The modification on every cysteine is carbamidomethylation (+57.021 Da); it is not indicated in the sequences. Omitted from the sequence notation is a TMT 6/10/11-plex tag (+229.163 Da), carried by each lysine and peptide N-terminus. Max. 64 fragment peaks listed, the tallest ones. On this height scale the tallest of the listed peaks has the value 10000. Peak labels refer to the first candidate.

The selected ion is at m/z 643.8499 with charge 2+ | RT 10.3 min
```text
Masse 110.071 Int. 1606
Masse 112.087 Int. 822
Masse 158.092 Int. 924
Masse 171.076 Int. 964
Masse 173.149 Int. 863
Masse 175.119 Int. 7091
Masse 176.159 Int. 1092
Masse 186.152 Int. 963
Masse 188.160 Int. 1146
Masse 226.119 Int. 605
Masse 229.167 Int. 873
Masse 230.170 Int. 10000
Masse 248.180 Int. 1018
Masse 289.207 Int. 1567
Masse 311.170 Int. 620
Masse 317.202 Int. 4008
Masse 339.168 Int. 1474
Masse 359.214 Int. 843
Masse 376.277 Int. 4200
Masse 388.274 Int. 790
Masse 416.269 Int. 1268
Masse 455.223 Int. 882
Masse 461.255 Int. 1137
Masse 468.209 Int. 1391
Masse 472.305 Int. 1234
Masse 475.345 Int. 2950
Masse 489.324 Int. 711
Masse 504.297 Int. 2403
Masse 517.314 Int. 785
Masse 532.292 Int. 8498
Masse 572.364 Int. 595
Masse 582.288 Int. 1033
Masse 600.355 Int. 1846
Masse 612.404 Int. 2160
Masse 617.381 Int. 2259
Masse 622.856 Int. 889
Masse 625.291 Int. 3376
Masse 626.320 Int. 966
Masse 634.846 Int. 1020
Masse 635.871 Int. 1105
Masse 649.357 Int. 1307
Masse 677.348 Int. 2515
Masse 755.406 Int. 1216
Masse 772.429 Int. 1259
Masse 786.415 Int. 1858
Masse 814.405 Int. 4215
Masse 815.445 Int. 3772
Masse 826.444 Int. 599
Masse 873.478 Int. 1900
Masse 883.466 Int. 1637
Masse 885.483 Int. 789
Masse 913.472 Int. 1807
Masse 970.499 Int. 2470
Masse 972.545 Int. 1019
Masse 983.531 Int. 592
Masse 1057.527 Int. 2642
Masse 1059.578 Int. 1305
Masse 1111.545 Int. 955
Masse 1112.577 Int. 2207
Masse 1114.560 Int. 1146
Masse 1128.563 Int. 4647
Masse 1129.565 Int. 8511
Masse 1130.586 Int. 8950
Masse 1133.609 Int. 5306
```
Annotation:
* 175.12 = y1 +R
* 755.41 = y7
* 826.44 = y8 +A
* 883.47 = y9 +G
* 970.50 = y10 +S
* 317.20 = b1 +S
* 461.26 = b3 +SG
* 532.29 = b4 +A
* 815.45 = b7 +LP(+15.99)G
* 983.53 = b9 +PA
* 1112.58 = b10 +E
* 158.09 = y1-17
* 455.22 = y4-17
* 625.29 = y6-17
* 289.21 = a1
* 504.30 = a4
* 634.85 = precursor-18^2+
* 226.12 = int GPA
* 339.17 = int P(+15.99)GPA
* 468.21 = int P(+15.99)GPAE
* 112.09 = imm(R-17)
* 230.17 = cleaved tag
Candidate: SSGALP(+15.99)GPAER
Estimated probability: 70%
Alternative assignments: other (prob. 30%)
Observed mass: 1285.685 Da

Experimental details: The sample derives from Homo sapiens. Experimental condition: material: vitreous humor. The proteins had been digested by trypsin. Instrument used: Orbitrap Exploris 480. Fragmentation used: HCD.